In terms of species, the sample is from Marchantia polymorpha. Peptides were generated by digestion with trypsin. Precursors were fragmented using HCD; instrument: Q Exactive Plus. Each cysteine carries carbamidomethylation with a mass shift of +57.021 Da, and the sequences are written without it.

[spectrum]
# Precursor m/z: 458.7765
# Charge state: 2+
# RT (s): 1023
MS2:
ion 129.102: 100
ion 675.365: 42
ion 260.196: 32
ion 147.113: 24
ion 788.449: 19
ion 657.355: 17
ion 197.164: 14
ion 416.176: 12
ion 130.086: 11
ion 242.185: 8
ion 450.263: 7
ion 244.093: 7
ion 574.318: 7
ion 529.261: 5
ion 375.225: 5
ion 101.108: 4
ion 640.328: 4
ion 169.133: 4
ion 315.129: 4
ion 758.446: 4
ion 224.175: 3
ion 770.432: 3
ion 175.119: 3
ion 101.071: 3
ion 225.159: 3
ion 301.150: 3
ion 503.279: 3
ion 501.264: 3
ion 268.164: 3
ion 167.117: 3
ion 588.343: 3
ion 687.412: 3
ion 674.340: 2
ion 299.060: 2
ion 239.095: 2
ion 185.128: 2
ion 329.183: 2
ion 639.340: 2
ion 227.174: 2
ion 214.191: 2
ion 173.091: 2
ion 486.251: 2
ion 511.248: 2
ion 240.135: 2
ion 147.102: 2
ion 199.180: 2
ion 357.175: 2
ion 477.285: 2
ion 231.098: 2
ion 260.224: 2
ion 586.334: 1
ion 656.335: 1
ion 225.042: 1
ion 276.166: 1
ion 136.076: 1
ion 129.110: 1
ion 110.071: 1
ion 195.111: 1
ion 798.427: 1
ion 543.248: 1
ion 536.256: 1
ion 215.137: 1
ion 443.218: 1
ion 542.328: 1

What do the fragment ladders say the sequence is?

The precursor ion (m/z 458.7765, charge 2+) has a neutral mass of 915.538 Da.

From the C-terminus, the y series, with water plus one proton (19.018) as its origin:
y1 147.113: +128.095 = K
y2 260.196: +113.083 = L/I
y3 375.225: +115.029 = D
y4 503.279: +128.054 = Q
y5 574.318: +71.039 = A
y6 675.365: +101.047 = T
y7 788.449: +113.084 = L/I
Step from the final y ion to the whole peptide (MH+): 128.10 = K

b-ion series, N-terminus onward, starting at 1.007 (a proton):
b2 242.185: +241.178 = tentatively K + L/I, order unknown
b ion 542.328: +300.143 = a gap (residues unknown)
b ion 657.355: +115.027 = D
b ion 770.432: +113.077 = L/I
Beyond the last b ion, up to the whole peptide (MH+, less water): 128.10 = K

So the match is KITAQDIK, and its mass works out to 915.539 Da. These steps cannot tell L from I.

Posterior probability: 99%
Assigned peaks:
- y1, 147.113
- y2, 260.196
- y3, 375.225
- y4, 503.279
- y5, 574.318
- y6, 675.365
- y7, 788.449
- b2, 242.185
- b5, 542.328
- b6, 657.355
- b6++, 329.183
- b7, 770.432
- y1-H2O, 129.102
- y1-NH3, 130.086
- y4-NH3, 486.251
- b2-H2O, 224.175
- b2-NH3, 225.159
- b6-H2O, 639.340
- b6-NH3, 640.328
- a1, 101.108
- a2, 214.191
- parent-NH3++, 450.263
- int. TA, 173.091
- int. IT, 215.137
- int. QD, 244.093
- int. TAQ, 301.150
- int. AQD, 315.129
- int. QDI, 357.175
- int. TAQD, 416.176
- immonium Q, 101.071